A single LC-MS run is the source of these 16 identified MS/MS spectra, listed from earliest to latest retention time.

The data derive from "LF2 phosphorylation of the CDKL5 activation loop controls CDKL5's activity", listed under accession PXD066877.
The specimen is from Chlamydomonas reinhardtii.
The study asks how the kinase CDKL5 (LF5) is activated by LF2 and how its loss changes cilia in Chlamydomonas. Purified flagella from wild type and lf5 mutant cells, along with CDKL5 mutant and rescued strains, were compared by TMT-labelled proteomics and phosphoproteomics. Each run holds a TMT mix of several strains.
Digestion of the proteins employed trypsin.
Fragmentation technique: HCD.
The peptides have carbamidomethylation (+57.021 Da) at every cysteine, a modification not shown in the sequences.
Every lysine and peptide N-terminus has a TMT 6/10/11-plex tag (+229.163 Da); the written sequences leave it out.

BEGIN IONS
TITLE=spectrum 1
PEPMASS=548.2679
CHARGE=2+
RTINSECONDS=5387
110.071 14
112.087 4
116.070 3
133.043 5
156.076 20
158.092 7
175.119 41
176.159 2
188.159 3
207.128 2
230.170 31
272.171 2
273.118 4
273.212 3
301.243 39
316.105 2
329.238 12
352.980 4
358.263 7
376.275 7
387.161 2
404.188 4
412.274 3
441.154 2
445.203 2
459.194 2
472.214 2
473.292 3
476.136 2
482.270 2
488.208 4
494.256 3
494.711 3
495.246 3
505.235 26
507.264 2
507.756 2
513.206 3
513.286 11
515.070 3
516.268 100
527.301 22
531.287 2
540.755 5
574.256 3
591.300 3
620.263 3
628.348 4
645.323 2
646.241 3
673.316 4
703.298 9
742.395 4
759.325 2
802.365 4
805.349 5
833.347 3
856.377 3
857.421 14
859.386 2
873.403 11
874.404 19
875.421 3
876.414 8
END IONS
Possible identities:
- VM[Oxidation]DTNDR, probability 99%
Formula: C40[13C]4H75N12[15N]O17S | Mass error: -1.5 ppm | Taxon: Chlamydomonas reinhardtii | Measured neutral mass: 1094.521 Da
Peaks accounted for: 112.087 immonium R-NH3 | 158.092 y1-NH3 | 175.119 y1 | 230.170 tag ion | 273.118 y2-NH3 | 301.243 a1 | 329.238 b1 | 387.161 y3-NH3 | 404.188 y3 | 412.274 b2-CH4SO | 488.208 y4-NH3 | 505.235 y4 | 516.268 parent-CH4SO++ | 527.301 b3-CH4SO | 591.300 b3 | 620.263 y5 | 628.348 b4-CH4SO | 703.298 y6-CH4SO | 742.395 b5-CH4SO | 857.421 b6-CH4SO

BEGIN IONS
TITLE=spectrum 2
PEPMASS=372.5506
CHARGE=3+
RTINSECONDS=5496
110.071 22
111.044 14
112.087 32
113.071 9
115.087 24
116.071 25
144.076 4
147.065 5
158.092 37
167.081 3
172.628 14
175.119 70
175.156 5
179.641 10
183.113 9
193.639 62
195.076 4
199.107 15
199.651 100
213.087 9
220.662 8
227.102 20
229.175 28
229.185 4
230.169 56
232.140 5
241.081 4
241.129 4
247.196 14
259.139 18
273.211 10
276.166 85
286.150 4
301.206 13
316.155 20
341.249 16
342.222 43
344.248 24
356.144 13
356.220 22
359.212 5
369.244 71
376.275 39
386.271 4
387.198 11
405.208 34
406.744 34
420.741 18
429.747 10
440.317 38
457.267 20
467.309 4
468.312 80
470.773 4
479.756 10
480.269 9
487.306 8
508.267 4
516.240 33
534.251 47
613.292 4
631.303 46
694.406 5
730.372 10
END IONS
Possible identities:
- RVPEETR, probability 99%
Formula: C44[13C]4H83N14[15N]O15 | Mass error: +0.2 ppm | Taxon: Chlamydomonas reinhardtii | Measured neutral mass: 1114.630 Da
Peaks accounted for: 112.087 immonium R-NH3 | 158.092 y1-NH3 | 175.119 y1 | 193.639 b1++ | 199.107 internal PE-CO | 227.102 internal PE | 230.169 tag ion | 259.139 y2-NH3 | 276.166 y2 | 316.155 y5++ | 356.144 internal PEE | 356.220 b4++ | 386.271 b1 | 387.198 y3-H2O | 405.208 y3 | 420.741 b5++ | 468.312 b2-NH3 | 516.240 y4-H2O | 534.251 y4 | 613.292 y5-H2O | 631.303 y5 | 694.406 b4-NH3 | 730.372 y6

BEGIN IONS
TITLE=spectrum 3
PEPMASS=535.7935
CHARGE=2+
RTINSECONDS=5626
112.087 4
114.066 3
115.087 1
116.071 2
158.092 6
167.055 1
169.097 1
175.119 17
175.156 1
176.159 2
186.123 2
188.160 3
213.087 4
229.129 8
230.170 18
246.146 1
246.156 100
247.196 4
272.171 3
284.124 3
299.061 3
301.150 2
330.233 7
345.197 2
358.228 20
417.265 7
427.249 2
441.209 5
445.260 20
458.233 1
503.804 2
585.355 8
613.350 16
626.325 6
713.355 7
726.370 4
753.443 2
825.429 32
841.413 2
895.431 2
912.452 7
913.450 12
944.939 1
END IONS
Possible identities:
- QSPAPDAR, probability 98%
Formula: C42[13C]4H76N13[15N]O15 | Mass error: +0.5 ppm | Taxon: Chlamydomonas reinhardtii | Measured neutral mass: 1069.572 Da
Peaks accounted for: 112.087 immonium R-NH3 | 158.092 y1-NH3 | 169.097 internal PA | 175.119 y1 | 213.087 internal PD | 229.129 y2-NH3 | 230.170 tag ion | 246.156 y2 | 284.124 internal APD | 330.233 a1 | 358.228 b1 | 417.265 a2 | 427.249 b2-H2O | 441.209 y4-NH3 | 445.260 b2 | 458.233 y4 | 585.355 a4 | 613.350 b4 | 626.325 y6 | 713.355 y7 | 825.429 b6

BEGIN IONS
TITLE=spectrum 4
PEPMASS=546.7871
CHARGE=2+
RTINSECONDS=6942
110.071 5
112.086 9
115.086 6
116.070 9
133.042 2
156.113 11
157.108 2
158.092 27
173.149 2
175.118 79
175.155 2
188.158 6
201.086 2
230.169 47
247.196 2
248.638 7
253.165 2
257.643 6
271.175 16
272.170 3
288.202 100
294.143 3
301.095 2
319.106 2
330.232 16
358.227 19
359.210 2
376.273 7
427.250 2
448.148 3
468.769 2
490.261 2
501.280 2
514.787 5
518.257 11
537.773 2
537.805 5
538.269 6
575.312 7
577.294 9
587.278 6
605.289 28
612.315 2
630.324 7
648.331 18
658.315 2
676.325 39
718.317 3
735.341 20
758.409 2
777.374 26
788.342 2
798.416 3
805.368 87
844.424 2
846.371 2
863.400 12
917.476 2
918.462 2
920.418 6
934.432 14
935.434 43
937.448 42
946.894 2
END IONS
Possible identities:
- QCSAELR, probability 99%
Formula: C41[13C]4H78N13[15N]O15S | Mass error: +0.0 ppm | Taxon: Chlamydomonas reinhardtii | Measured neutral mass: 1091.560 Da
Peaks accounted for: 112.086 immonium R-NH3 | 133.042 immonium C(cam) | 157.108 y1-H2O | 158.092 y1-NH3 | 175.118 y1 | 201.086 internal AE | 230.169 tag ion | 271.175 y2-NH3 | 288.202 y2 | 301.095 internal CSA-H2O | 319.106 internal CSA | 330.232 a1 | 358.227 b1 | 448.148 internal CSAE | 490.261 a2 | 518.257 b2 | 538.269 parent-NH3++ | 575.312 y5 | 577.294 a3 | 587.278 b3-H2O | 605.289 b3 | 648.331 a4 | 658.315 b4-H2O | 676.325 b4 | 718.317 y6-NH3 | 735.341 y6 | 777.374 a5 | 788.342 b5-NH3 | 805.368 b5

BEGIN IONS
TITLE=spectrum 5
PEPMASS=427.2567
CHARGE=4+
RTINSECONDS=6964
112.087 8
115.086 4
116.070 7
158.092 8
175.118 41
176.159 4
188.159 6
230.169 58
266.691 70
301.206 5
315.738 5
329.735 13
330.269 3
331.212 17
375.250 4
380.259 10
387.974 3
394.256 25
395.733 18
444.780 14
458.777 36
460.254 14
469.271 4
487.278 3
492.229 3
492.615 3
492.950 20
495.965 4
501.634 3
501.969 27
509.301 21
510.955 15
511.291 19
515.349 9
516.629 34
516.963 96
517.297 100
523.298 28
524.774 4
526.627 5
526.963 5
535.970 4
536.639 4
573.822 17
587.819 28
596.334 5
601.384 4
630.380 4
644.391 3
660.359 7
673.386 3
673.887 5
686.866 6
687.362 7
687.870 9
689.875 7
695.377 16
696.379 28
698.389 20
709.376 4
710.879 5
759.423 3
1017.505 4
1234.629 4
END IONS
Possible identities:
- AKEEEEKR, probability 99%
Formula: C65[13C]12H131N16[15N]3O23 | Mass error: -0.1 ppm | Taxon: Chlamydomonas reinhardtii | Measured neutral mass: 1704.998 Da
Peaks accounted for: 112.087 immonium R-NH3 | 158.092 y1-NH3 | 175.118 y1 | 230.169 tag ion | 266.691 y2++ | 301.206 b1 | 329.735 b2++ | 331.212 y3++ | 394.256 b3++ | 395.733 y4++ | 458.777 b4++ | 460.254 y5++ | 469.271 y7+++ | 515.349 y2-NH3 | 523.298 b5++ | 524.774 y6++ | 587.819 b6++ | 644.391 y3-NH3

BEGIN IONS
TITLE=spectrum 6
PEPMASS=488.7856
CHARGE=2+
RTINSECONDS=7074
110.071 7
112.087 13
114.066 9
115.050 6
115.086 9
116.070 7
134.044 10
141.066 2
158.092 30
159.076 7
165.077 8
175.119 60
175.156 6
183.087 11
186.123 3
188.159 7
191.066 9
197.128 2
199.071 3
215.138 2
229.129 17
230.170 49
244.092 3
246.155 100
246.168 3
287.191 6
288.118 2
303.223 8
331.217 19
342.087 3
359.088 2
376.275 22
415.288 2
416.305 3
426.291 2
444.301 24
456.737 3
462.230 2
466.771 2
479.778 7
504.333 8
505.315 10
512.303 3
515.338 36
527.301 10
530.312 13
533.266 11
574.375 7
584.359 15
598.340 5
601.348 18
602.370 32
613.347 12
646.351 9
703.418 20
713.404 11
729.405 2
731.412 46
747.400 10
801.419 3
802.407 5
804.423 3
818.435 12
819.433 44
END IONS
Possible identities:
- TIASEAR, probability 99%
Formula: C38[13C]4H74N11[15N]O14 | Mass error: +1.5 ppm | Taxon: Chlamydomonas reinhardtii | Measured neutral mass: 975.557 Da
Peaks accounted for: 112.087 immonium R-NH3 | 141.066 internal AS-H2O | 158.092 y1-NH3 | 159.076 internal AS | 175.119 y1 | 229.129 y2-NH3 | 230.170 tag ion | 246.155 y2 | 288.118 internal ASE | 303.223 a1 | 331.217 b1 | 416.305 a2 | 426.291 b2-H2O | 444.301 b2 | 462.230 y4 | 479.778 parent-H2O++ | 515.338 b3 | 533.266 y5 | 574.375 a4 | 584.359 b4-H2O | 602.370 b4 | 646.351 y6 | 703.418 a5 | 713.404 b5-H2O | 731.412 b5

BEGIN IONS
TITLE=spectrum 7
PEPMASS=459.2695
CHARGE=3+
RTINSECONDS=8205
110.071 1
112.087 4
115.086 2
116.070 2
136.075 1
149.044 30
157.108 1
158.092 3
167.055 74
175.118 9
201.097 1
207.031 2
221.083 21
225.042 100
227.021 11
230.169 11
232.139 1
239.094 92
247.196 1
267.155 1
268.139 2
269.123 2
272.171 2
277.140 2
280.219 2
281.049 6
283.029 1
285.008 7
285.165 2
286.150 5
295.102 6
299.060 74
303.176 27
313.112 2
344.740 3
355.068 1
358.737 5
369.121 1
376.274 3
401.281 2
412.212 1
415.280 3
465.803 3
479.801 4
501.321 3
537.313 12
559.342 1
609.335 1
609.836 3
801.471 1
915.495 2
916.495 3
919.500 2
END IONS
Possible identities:
- KELEDQR, probability 90%
Formula: C53[13C]8H104N14[15N]2O19 | Mass error: -0.4 ppm | Measured neutral mass: 1374.787 Da
Peaks accounted for: 112.087 immonium R-NH3 | 157.108 y1-H2O | 158.092 y1-NH3 | 175.118 y1 | 230.169 tag ion | 285.165 y2-H2O | 286.150 y2-NH3 | 303.176 y2 | 358.737 b2++ | 415.280 b3++ | 479.801 b4++ | 537.313 b5++

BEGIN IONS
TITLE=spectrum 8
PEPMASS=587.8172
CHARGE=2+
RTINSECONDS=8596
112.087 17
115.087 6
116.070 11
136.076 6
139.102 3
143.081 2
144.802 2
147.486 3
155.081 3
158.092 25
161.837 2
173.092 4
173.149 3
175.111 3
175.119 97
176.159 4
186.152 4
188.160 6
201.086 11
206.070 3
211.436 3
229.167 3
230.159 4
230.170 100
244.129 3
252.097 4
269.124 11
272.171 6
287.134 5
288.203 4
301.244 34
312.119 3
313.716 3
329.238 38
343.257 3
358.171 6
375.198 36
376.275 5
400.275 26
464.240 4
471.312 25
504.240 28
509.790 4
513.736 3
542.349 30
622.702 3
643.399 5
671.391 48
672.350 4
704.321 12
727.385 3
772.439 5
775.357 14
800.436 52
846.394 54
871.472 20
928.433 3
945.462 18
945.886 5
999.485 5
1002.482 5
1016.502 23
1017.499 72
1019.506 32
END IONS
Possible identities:
- VAAAEEAER, probability 99%
Formula: C46[13C]4H84N13[15N]O18 | Mass error: +0.5 ppm | Taxon: Chlamydomonas reinhardtii | Measured neutral mass: 1173.620 Da
Peaks accounted for: 112.087 immonium R-NH3 | 115.087 internal AA-CO | 143.081 internal AA | 158.092 y1-NH3 | 173.092 internal AE-CO | 175.119 y1 | 201.086 internal AE | 230.170 tag ion | 287.134 y2-NH3 | 301.244 a1 | 329.238 b1 | 358.171 y3-NH3 | 375.198 y3 | 400.275 b2 | 471.312 b3 | 504.240 y4 | 542.349 b4 | 643.399 a5 | 671.391 b5 | 704.321 y6 | 772.439 a6 | 775.357 y7 | 800.436 b6 | 846.394 y8 | 871.472 b7

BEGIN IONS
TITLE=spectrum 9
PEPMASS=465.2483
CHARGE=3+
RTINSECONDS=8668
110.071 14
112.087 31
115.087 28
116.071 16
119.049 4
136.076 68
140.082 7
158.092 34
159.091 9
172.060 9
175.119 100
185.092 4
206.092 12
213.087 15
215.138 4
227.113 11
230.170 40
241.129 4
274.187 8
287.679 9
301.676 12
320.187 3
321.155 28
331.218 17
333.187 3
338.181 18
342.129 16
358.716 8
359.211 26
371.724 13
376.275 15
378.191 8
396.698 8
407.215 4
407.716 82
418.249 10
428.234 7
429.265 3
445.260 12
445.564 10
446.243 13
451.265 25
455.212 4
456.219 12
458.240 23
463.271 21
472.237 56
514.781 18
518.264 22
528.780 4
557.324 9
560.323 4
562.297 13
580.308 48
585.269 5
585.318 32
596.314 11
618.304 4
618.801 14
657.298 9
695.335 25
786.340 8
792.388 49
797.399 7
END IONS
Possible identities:
- ESRPDEIYR, probability 99%
Formula: C57[13C]4H97N16[15N]O20 | Mass error: +2.2 ppm | Taxon: Chlamydomonas reinhardtii | Measured neutral mass: 1392.723 Da
Peaks accounted for: 112.087 immonium R-NH3 | 136.076 immonium Y | 158.092 y1-NH3 | 175.119 y1 | 185.092 internal PD-CO | 213.087 internal PD | 230.170 tag ion | 301.676 b3++ | 321.155 y2-NH3 | 331.218 a1 | 338.181 y2 | 342.129 internal PDE | 359.211 b1 | 396.698 y6++ | 407.716 b5++ | 418.249 a2 | 428.234 b2-H2O | 446.243 b2 | 451.265 y3 | 455.212 internal PDEI | 456.219 internal SRPD | 472.237 b6++ | 518.264 y8++ | 528.780 b7++ | 562.297 y4-H2O | 580.308 y4 | 585.318 b3-NH3 | 695.335 y5 | 792.388 y6 | 797.399 b5-NH3

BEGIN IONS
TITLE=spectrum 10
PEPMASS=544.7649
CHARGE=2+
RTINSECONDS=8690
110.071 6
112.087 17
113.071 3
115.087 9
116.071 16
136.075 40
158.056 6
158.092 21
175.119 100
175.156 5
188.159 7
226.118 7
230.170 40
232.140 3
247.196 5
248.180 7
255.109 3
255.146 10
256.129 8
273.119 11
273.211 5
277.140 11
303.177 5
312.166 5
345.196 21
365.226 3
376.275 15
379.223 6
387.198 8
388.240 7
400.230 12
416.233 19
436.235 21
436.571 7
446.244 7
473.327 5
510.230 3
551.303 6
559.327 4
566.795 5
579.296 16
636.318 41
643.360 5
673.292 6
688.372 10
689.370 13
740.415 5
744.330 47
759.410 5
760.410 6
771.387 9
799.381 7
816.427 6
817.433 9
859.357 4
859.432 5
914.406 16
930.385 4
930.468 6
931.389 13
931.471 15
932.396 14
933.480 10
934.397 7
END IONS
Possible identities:
- DAYGYDR, probability 99%
Formula: C45[13C]4H70N11[15N]O16 | Mass error: +1.4 ppm | Taxon: Chlamydomonas reinhardtii | Measured neutral mass: 1087.515 Da
Peaks accounted for: 112.087 immonium R-NH3 | 136.075 immonium Y | 158.092 y1-NH3 | 175.119 y1 | 230.170 tag ion | 273.119 y2-NH3 | 345.196 b1 | 388.240 a2 | 416.233 b2 | 510.230 y4 | 551.303 a3 | 579.296 b3 | 636.318 b4 | 673.292 y5 | 744.330 y6 | 771.387 a5 | 799.381 b5 | 914.406 b6

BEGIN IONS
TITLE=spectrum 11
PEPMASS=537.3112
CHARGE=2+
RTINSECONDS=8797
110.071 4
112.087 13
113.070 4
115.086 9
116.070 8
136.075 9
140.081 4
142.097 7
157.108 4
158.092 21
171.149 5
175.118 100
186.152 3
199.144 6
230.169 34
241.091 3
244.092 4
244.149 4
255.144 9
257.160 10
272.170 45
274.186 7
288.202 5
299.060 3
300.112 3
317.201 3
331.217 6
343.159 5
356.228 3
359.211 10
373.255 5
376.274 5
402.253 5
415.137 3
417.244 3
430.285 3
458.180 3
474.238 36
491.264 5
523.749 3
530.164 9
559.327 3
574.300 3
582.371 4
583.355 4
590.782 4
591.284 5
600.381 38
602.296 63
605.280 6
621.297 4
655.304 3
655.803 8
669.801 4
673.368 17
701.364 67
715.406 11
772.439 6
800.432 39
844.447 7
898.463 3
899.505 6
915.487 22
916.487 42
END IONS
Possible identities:
- EDQVVVR, probability 99%
Formula: C43[13C]4H81N12[15N]O15 | Mass error: -0.1 ppm | Taxon: Chlamydomonas reinhardtii | Measured neutral mass: 1072.608 Da
Peaks accounted for: 112.087 immonium R-NH3 | 157.108 y1-H2O | 158.092 y1-NH3 | 171.149 internal VV-CO | 175.118 y1 | 199.144 internal VV | 230.169 tag ion | 244.092 internal DQ | 257.160 y2-NH3 | 274.186 y2 | 331.217 a1 | 343.159 internal DQV | 356.228 y3-NH3 | 359.211 b1 | 373.255 y3 | 474.238 b2 | 574.300 a3 | 583.355 y5-NH3 | 600.381 y5 | 602.296 b3 | 673.368 a4 | 701.364 b4 | 715.406 y6 | 772.439 a5 | 800.432 b5 | 899.505 b6

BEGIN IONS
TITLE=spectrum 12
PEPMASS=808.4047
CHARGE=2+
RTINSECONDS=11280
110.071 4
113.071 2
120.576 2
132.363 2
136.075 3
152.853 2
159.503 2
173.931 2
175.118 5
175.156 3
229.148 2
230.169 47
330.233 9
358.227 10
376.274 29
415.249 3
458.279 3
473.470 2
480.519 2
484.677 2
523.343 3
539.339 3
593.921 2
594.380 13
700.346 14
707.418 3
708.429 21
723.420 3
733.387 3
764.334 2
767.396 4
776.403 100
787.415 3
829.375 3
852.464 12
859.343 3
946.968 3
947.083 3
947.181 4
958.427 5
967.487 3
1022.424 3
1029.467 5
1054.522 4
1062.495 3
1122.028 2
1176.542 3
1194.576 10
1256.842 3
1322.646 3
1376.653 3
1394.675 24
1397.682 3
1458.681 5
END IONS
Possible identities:
- QGM[Oxidation]SDEEAFK, probability 99%
Formula: C63[13C]8H112N14[15N]2O24S | Mass error: -1.0 ppm | Taxon: Chlamydomonas reinhardtii | Measured neutral mass: 1614.795 Da
Peaks accounted for: 230.169 tag ion | 330.233 a1 | 358.227 b1 | 376.274 y1 | 415.249 b2 | 523.343 y2 | 594.380 y3 | 700.346 b5-CH4SO | 723.420 y4 | 764.334 b5 | 776.403 parent-CH4SO++ | 852.464 y5 | 958.427 b7-CH4SO | 967.487 y6 | 1022.424 b7 | 1029.467 b8-CH4SO | 1054.522 y7 | 1194.576 y9-CH4SO

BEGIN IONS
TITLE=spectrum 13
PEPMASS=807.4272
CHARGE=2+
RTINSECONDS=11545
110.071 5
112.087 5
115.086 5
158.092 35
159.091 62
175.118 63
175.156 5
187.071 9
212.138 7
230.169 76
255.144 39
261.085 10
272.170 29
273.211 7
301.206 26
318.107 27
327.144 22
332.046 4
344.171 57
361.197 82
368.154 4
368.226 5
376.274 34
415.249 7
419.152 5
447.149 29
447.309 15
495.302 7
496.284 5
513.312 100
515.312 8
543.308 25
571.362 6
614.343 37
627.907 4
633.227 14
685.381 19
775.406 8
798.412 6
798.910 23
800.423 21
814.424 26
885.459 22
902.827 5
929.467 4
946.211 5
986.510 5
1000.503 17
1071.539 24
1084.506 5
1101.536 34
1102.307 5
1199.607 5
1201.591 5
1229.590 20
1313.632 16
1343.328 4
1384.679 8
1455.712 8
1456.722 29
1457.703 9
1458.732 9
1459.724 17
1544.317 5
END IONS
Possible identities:
- ANQAAEATDQLPR, probability 99%
Formula: C64[13C]4H113N20[15N]O24 | Mass error: +1.6 ppm | Taxon: Chlamydomonas reinhardtii | Measured neutral mass: 1612.840 Da
Peaks accounted for: 112.087 immonium R-NH3 | 158.092 y1-NH3 | 175.118 y1 | 230.169 tag ion | 255.144 y2-NH3 | 272.170 y2 | 273.211 a1 | 301.206 b1 | 368.226 y3-NH3 | 415.249 b2 | 495.302 y4-H2O | 496.284 y4-NH3 | 513.312 y4 | 515.312 a3 | 543.308 b3 | 614.343 b4 | 685.381 b5 | 798.412 parent-H2O++ | 798.910 parent-NH3++ | 800.423 y7 | 814.424 b6 | 885.459 b7 | 929.467 y8 | 986.510 b8 | 1000.503 y9 | 1071.539 y10 | 1084.506 b9-NH3 | 1101.536 b9 | 1199.607 y11 | 1201.591 a10 | 1229.590 b10 | 1313.632 y12

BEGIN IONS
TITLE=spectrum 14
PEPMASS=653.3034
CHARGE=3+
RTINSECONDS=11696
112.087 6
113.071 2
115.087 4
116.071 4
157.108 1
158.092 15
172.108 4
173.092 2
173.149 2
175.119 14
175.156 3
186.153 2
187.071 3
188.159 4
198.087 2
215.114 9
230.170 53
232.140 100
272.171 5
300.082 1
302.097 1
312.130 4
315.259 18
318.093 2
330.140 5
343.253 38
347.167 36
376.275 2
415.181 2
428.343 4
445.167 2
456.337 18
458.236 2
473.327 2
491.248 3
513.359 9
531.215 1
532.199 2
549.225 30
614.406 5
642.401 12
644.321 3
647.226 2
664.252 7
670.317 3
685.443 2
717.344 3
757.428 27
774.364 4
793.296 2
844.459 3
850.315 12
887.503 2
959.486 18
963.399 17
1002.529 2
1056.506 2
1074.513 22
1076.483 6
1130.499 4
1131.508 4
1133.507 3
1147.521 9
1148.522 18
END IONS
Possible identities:
- CTPEGPCSAVPDGEPR, probability 90%
Formula: C77[13C]4H129N22[15N]O29S2 | Mass error: +0.6 ppm | Taxon: Chlamydomonas reinhardtii | Measured neutral mass: 1956.888 Da
Peaks accounted for: 112.087 immonium R-NH3 | 157.108 y1-H2O | 158.092 y1-NH3 | 175.119 y1 | 230.170 tag ion | 272.171 y2 | 458.236 y4 | 491.248 b2 | 670.317 y6 | 717.344 b4 | 774.364 b5
Probable second peptide in the scan: LLGEDSDDGR/2 at m/z 653.33, with 232.140 y2 | 347.167 y3 | 456.337 b2 | 513.359 b3 | 549.225 y5 | 642.401 b4 | 664.252 y6 | 757.428 b5 | 793.296 y7 | 844.459 b6 | 850.315 y8 | 959.486 b7 | 963.399 y9 | 1074.513 b8

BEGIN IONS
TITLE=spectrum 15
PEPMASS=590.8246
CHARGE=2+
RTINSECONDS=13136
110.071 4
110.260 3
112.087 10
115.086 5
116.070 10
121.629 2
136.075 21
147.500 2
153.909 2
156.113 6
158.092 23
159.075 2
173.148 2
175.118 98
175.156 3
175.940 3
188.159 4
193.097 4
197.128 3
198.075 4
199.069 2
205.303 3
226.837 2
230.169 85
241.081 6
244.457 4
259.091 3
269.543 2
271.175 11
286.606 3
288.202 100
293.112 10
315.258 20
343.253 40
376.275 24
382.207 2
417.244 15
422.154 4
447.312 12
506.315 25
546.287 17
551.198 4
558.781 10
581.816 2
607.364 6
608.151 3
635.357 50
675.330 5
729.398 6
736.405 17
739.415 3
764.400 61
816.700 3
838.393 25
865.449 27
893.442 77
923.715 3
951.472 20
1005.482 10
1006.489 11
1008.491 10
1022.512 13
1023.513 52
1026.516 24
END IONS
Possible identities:
- LYEEEIR, probability 99%
Formula: C50[13C]4H86N11[15N]O17 | Mass error: +0.7 ppm | Measured neutral mass: 1179.635 Da
Peaks accounted for: 112.087 immonium R-NH3 | 136.075 immonium Y | 158.092 y1-NH3 | 175.118 y1 | 230.169 tag ion | 241.081 internal EE-H2O | 259.091 internal EE | 271.175 y2-NH3 | 288.202 y2 | 293.112 internal YE | 315.258 a1 | 343.253 b1 | 417.244 y3 | 422.154 internal YEE | 506.315 b2 | 546.287 y4 | 551.198 internal YEEE | 581.816 parent-H2O++ | 607.364 a3 | 635.357 b3 | 675.330 y5 | 736.405 a4 | 764.400 b4 | 838.393 y6 | 865.449 a5 | 893.442 b5

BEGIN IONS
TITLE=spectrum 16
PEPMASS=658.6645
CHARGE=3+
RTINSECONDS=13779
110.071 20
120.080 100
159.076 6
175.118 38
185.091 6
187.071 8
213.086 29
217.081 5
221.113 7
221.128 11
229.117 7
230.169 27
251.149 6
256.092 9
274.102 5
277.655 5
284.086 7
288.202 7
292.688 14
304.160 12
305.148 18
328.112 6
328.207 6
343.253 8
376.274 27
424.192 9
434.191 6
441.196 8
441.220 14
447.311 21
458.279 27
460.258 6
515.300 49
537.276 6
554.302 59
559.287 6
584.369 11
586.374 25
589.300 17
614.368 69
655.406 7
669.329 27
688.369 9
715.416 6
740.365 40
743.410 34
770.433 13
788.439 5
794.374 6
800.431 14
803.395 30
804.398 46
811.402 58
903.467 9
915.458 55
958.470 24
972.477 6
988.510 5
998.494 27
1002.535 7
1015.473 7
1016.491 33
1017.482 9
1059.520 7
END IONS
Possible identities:
- LDGVEGDTFAADLHER, probability 99%
Formula: C82[13C]4H133N22[15N]O30 | Mass error: +1.2 ppm | Taxon: Chlamydomonas reinhardtii | Measured neutral mass: 1972.972 Da
Peaks accounted for: 110.071 immonium H | 120.080 immonium F | 159.076 internal EG-CO | 175.118 y1 | 187.071 internal EG | 217.081 internal DT | 221.113 y3++ | 229.117 internal VE | 230.169 tag ion | 251.149 internal LH | 256.092 internal GDT-H2O | 274.102 internal GDT | 277.655 y4++ | 304.160 y2 | 343.253 b1 | 424.192 y3-NH3 | 441.220 y3 | 458.279 b2 | 515.300 b3 | 537.276 y4-NH3 | 554.302 y4 | 586.374 a4 | 614.368 b4 | 669.329 y5 | 715.416 a5 | 740.365 y6 | 743.410 b5 | 794.374 y7-NH3 | 800.431 b6 | 811.402 y7 | 915.458 b7 | 958.470 y8 | 998.494 b8-H2O | 1059.520 y9